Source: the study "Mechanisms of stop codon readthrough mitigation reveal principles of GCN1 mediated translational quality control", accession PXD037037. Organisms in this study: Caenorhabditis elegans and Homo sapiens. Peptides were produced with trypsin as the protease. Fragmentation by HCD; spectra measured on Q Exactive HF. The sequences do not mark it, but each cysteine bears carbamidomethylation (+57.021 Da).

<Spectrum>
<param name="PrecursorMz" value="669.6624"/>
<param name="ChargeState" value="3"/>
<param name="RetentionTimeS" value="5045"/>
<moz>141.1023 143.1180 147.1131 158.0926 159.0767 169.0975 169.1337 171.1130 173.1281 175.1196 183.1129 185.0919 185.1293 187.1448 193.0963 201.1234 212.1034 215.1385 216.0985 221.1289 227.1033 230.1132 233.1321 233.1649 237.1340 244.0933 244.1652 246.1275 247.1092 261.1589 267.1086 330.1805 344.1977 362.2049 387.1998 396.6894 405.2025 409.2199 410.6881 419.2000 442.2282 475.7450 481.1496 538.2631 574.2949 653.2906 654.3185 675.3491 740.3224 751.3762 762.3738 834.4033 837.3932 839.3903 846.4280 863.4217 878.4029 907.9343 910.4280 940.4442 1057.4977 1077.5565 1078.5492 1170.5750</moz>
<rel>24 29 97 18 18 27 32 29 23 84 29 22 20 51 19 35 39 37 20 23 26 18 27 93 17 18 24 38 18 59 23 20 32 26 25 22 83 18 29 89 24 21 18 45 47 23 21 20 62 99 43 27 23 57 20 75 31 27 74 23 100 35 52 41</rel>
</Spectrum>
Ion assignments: 1057.4977: y9, 751.3762: y13(2+), 419.2000: b7(2+), 175.1196: y1, 910.4280: y8, 740.3224: y6, 839.3903: y7, 538.2631: y4, 1170.5750: y10, 410.6881: b7-17(2+), 907.9343: b16-18(2+), 442.2282: b4-64, 837.3932: b7, 653.2906: y5, 654.3185: y11(2+), 475.7450: b8(2+), 158.0926: y1-17, 409.2199: y3
Peptide candidates:
- KTEM[Oxidation]PPHLFAVSDEAYR [high]
Formula: C89H135N23O28S; Precursor mass error: +4.3 ppm; Share of listed intensity explained: 36%; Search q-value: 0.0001